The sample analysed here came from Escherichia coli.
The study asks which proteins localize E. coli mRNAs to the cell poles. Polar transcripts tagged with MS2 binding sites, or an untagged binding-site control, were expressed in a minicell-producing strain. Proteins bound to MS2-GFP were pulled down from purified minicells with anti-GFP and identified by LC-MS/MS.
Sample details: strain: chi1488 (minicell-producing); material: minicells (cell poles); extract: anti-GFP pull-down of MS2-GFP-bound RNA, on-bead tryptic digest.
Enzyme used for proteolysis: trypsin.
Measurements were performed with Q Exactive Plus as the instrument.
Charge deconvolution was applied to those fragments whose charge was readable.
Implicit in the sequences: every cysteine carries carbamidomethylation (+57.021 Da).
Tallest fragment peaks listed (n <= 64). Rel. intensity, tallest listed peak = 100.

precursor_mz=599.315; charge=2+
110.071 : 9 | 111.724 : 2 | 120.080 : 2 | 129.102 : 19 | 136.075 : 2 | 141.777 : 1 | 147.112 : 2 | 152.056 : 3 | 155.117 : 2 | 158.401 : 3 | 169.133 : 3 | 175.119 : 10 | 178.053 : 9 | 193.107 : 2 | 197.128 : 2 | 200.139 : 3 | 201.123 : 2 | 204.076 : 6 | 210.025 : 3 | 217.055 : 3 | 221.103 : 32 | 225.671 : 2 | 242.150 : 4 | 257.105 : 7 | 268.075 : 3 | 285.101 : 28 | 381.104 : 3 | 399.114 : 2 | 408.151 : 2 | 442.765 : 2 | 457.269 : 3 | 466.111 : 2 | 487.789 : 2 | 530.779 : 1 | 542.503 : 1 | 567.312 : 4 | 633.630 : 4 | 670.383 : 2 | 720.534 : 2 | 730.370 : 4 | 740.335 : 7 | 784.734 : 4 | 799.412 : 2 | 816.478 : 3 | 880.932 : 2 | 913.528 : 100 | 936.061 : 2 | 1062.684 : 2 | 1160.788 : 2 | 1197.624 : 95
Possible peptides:
1) M[Oxidation]HPMLNIAVR [probable, 90%]
Bond coverage: 3 of 9; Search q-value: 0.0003; Measured neutral mass: 1196.615 Da
Annotated peaks:
y1+	175.119
y7+	816.478
y8+	913.528
y8++	457.269
b2+	285.101
b2-CH4SO+	221.103
a2+	257.105
parent+	1197.624
immonium H	110.071